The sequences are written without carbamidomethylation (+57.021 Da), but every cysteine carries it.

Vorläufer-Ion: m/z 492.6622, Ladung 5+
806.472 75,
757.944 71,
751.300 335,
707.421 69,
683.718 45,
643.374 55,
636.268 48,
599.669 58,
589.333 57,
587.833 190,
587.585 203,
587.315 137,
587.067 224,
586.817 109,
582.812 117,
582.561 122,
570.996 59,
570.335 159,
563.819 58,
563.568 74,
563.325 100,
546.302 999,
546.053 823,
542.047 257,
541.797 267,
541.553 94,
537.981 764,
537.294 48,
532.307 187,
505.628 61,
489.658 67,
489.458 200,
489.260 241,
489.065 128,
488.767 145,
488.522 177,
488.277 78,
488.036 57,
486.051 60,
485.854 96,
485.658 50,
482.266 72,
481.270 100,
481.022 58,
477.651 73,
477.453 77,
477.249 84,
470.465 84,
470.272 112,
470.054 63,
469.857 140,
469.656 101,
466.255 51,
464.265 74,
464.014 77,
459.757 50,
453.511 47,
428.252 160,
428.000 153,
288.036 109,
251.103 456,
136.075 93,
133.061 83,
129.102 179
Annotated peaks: 133.061 y(1) | 643.374 y(11)^2 | 707.421 y(12)^2 | 757.944 y(13)^2 | 505.628 y(13)^3 | 806.472 y(14)^2 | 537.981 y(14)^3 | 570.335 y(15)^3 | 589.333 y(16)^3 | 469.656 y(21)^5 | 751.300 b(7) | 251.103 a(2) | 489.065 parent-18^5 | 489.260 parent-17^5 | 136.075 immonium Y | 469.857 y(21)^5 M+1 | 470.054 y(21)^5 M+2 | 489.458 parent-17^5 M+1 | 489.658 parent-17^5 M+2
Possible peptides:
  DYGRDSGPPTKKIRSSPREAKN [90%]
Formula: C103H171N35O35
Calculated monoisotopic mass: 2458.2677 Da
Explained intensity: 33%
From protein: Nuclear ubiquitous casein and cyclin-dependent kinase substrate 1 (NUCKS1, Q9H1E3)
Protein's organism: Homo sapiens
Measured neutral mass: 2458.275 Da
Stretches of unproven order: Y2-S6, K12-K21

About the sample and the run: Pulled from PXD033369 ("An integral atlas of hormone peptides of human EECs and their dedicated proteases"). The sample was obtained from Homo sapiens. The sample: genotype: CPE knockout. Digestion: none; peptides measured without protease treatment. Instrument | Orbitrap Exploris 480.